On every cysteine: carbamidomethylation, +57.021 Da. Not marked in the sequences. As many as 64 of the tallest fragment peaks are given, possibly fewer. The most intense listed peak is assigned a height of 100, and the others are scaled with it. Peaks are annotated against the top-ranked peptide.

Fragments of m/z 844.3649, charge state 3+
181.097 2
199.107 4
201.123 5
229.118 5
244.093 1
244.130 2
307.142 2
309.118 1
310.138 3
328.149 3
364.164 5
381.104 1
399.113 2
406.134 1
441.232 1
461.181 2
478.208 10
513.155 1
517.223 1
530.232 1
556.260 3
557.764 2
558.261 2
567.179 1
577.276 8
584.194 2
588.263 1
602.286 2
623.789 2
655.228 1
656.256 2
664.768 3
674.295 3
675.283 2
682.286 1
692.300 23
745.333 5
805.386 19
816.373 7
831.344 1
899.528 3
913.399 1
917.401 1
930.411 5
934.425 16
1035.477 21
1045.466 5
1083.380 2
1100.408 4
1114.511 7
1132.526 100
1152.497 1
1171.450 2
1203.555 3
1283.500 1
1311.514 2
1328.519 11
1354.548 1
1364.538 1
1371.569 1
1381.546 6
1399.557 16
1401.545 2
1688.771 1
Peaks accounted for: {"181.10": "int. PT-H2O", "199.11": "int. PT", "201.12": "a2", "229.12": "b2", "244.09": "int. NE", "244.13": "int. DK", "307.14": "y2", "310.14": "int. PTE-H2O", "328.15": "int. PTE", "364.16": "y3", "399.11": "int. EN[Ammonia-loss]GD", "441.23": "int. PTEI", "461.18": "y4-NH3", "478.21": "y4", "530.23": "b10(2+)", "556.26": "int. PTEID", "557.76": "y10-H2O(2+)", "558.26": "y10-NH3(2+)", "577.28": "y5", "602.29": "y11(2+)", "656.26": "b13-NH3(2+)", "664.77": "b13(2+)", "674.30": "b6", "675.28": "y6-NH3", "692.30": "y6", "745.33": "b7", "805.39": "y7", "816.37": "b8", "917.40": "y8-NH3", "930.41": "b9", "934.43": "y8", "1035.48": "y9", "1114.51": "y10-H2O", "1132.53": "y10", "1203.56": "y11", "1328.52": "b13", "1371.57": "a14", "1381.55": "b14-H2O", "1399.56": "b14"}
Sequence: VEDKSDAANEN[Ammonia-loss]GDAPTEIDVNGCK
Probability correct: 0.70
Precursor neutral mass: 2530.073 Da

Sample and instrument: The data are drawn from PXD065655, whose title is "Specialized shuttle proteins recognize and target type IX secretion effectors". The sample originates from Flavobacterium johnsoniae. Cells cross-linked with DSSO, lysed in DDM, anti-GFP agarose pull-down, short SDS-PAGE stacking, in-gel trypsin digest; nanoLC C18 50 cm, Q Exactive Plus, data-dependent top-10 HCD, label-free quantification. The sample: strain: CJ1827 (streptomycin-resistant derivative of ATCC 17061); material: cell lysate; medium: Casitone Yeast Extract (CYE); extract: anti-GFP co-immunoprecipitation after DSSO cross-linking. Enzyme: trypsin. These spectra were measured on Q Exactive Plus. Charge deconvolution was applied to those fragments whose charge was readable.